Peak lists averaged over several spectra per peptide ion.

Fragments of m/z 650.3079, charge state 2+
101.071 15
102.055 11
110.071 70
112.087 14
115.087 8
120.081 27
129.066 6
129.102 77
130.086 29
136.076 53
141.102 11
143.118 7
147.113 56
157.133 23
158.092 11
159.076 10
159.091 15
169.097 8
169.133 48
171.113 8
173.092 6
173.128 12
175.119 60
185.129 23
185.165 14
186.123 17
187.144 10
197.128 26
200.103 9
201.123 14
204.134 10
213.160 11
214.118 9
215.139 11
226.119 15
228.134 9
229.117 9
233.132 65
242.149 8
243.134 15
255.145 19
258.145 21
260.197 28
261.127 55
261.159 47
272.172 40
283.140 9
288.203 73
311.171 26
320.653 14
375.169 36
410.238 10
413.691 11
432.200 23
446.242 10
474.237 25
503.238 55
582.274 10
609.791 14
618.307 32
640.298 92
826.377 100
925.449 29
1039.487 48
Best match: M(+15.99)LNVWHAC(+57.02)PR
Estimated probability: 99%
Runners-up: none
PTMs: oxidation on M1 and carbamidomethylation on C8
Elemental formula: C56H86N18O14S2
Theoretical neutral mass: 1298.6012 Da
Share of listed intensity explained: 55%
Bond coverage: 8 of 9
Protein match: UPF0304 protein YfbU (yfbU, P0A8W8)
Labelled peaks: 826.377: y6, 640.298: y5, 110.071: Imm-H, 233.132: a2, 175.119: y1, 261.127: b2, 503.238: y4, 1039.487: y8, 272.172: y2, 375.169: b3, 618.307: precursor-CH4SO++, 925.449: y7, 197.128: b2-CH4SO, 311.171: b3-CH4SO, 474.237: b4, 432.200: y3, 255.145: y2-NH3, 186.123: int NV-CO, 159.091: Imm-W, 320.653: y5++, 112.087: Imm-R-NH3, 413.691: y6++, 158.092: y1-NH3, 446.242: a4, 410.238: b4-CH4SO, 214.118: int NV, 228.134: int LN

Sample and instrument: Sample species: Escherichia coli. The experiment used HCD for fragmentation.